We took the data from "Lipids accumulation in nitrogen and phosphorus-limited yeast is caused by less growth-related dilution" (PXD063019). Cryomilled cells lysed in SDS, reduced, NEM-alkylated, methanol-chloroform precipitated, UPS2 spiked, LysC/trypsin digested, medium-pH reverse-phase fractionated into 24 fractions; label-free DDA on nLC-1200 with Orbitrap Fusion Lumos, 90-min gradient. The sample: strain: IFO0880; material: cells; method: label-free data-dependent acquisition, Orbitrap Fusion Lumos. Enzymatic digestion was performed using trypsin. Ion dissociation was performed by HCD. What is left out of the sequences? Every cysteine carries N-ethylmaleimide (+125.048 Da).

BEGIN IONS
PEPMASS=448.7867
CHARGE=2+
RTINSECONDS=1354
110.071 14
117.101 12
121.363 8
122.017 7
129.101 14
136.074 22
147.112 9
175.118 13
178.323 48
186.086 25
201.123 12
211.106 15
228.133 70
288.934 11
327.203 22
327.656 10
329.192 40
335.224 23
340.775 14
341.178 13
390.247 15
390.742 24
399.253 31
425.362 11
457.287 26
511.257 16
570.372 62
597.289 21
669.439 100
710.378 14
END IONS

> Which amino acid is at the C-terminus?
Arginine, symbol R.

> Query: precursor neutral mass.
Mass (neutral) 895.559 Da, computed as (m/z − 1.00728) × 2.

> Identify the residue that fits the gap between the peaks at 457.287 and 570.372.
Gap: 113.085 | Match: leucine or isoleucine (L/I) | Residue mass: 113.084

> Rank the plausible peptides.
* VQVLKPGR, probability 99%

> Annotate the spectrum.
y6 at 669.439; b2 at 228.133; y5 at 570.372; y3 at 329.192; y7^2 at 399.253; y4 at 457.287; y7-NH3^2 at 390.742; y6^2 at 335.224; b3 at 327.203; b2-NH3 at 211.106; y1 at 175.118

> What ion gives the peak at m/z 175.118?
The signal at m/z 175.118 corresponds to y1, namely the last residue (R), charge 1+.

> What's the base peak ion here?
Ion y6 is the peak at m/z 669.439: the last 6 residues (VLKPGR), charge 1+.

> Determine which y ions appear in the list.
y1, y3, y4, y5, y6 and y7.

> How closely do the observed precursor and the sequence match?
The calculated m/z comes out at 448.7874, for an error of -1.7 ppm.